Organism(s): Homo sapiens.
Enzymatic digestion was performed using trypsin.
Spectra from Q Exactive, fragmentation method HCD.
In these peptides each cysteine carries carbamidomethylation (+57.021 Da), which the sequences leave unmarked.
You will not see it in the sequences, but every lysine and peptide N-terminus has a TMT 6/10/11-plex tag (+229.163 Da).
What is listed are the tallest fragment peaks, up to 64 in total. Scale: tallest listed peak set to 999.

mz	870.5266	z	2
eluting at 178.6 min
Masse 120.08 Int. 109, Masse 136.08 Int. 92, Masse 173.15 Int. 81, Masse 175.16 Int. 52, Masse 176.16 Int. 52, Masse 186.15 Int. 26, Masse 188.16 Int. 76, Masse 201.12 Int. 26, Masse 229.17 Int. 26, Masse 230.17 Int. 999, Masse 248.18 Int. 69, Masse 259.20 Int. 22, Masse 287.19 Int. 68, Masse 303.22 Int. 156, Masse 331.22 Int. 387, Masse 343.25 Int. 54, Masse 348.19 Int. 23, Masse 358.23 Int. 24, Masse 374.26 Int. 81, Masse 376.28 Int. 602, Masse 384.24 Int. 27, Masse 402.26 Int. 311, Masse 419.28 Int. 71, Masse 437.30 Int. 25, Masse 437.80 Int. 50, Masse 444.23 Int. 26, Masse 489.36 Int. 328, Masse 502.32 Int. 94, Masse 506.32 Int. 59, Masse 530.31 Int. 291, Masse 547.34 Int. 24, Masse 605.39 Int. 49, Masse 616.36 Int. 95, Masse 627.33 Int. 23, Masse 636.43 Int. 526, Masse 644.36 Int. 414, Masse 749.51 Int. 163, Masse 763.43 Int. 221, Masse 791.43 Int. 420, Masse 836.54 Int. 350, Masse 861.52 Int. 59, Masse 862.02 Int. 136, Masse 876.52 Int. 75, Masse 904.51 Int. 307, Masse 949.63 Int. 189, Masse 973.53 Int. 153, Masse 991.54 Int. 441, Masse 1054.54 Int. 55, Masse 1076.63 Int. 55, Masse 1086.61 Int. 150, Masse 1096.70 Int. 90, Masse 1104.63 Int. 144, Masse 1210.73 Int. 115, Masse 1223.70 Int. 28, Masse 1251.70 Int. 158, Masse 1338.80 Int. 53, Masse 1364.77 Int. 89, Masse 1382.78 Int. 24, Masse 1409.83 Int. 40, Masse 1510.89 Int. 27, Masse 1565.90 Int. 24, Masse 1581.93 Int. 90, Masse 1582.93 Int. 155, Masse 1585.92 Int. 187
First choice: TAQNFLSIFLK, firm, 99%
Mods: only the fixed ones
Molecular formula: C77[13C]8H136N16[15N]2O20
Calculated mass: 1739.0387 Da
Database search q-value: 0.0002
From protein: Nipped-B-like protein (NIPBL, Q6KC79)
Protein's organism: Homo sapiens
Order not fixed by the main ion series: none
Annotated peaks:
* 120.08 = Imm-F
* 201.12 = internal LS
* 230.17 = cleaved tag
* 303.22 = a1
* 331.22 = b1
* 348.19 = internal FLS
* 374.26 = a2
* 376.28 = y1
* 384.24 = b2-H2O
* 402.26 = b2
* 489.36 = y2
* 502.32 = a3
* 530.31 = b3
* 616.36 = a4
* 627.33 = b4-NH3
* 636.43 = y3
* 644.36 = b4
* 749.51 = y4
* 763.43 = a5
* 791.43 = b5
* 836.54 = y5
* 861.52 = parent-H2O²⁺
* 862.02 = parent-NH3²⁺
* 876.52 = a6
* 904.51 = b6
* 949.63 = y6
* 973.53 = b7-H2O
* 991.54 = b7
* 1076.63 = a8
* 1086.61 = b8-H2O
* 1096.70 = y7
* 1104.63 = b8
* 1210.73 = y8
* 1223.70 = a9
* 1251.70 = b9
* 1338.80 = y9
* 1364.77 = b10
* 1409.83 = y10